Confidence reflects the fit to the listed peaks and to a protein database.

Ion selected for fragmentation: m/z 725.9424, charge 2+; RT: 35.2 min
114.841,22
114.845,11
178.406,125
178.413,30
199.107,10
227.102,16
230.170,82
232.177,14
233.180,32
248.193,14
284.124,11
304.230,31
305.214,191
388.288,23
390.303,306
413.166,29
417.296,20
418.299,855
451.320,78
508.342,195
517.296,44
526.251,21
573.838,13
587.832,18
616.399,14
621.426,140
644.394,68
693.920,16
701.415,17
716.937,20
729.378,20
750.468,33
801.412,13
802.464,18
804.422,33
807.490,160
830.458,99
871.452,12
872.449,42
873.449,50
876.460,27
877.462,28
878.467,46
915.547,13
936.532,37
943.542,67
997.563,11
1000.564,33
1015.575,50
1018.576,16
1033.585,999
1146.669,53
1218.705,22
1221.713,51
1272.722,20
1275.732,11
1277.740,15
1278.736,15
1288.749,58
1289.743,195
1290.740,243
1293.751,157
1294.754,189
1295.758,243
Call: [+304.2071]-LPEGELGK[+304.2071]
Est. probability: 99%
Also possible: none close
Elemental formula: C53[13C]14H113N11[15N]4O19
Calculated monoisotopic mass: 1449.8688 Da
Precursor mass error: +1.0 ppm
Matched intensity: 64%
Bonds covered: 7 of 7
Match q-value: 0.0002
Order not shown by the fragments: none
Fragment matches: 1033.585 y7 | 418.299 b1 | 390.303 a1 | 508.342 y2 | 305.214 cleaved tag | 807.490 y5 | 621.426 y3 | 830.458 b5 | 451.320 y1 | 644.394 b3 | 943.542 b6 | 1015.575 y7-H2O | 517.296 y7^2+ | 936.532 y6 | 1000.564 b7 | 750.468 y4 | 413.166 PEGE internal | 526.251 PEGEL internal | 716.937 prec-H2O^2+ | 802.464 a5 | 701.415 b4 | 227.102 PE internal | 616.399 a3 | 915.547 a6 | 284.124 PEG internal | 199.107 PE-CO internal

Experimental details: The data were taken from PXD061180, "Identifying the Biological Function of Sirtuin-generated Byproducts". The sample originates from Homo sapiens. The proteins underwent trypsin digestion. Precursors were fragmented using HCD; instrument: Orbitrap Fusion Lumos.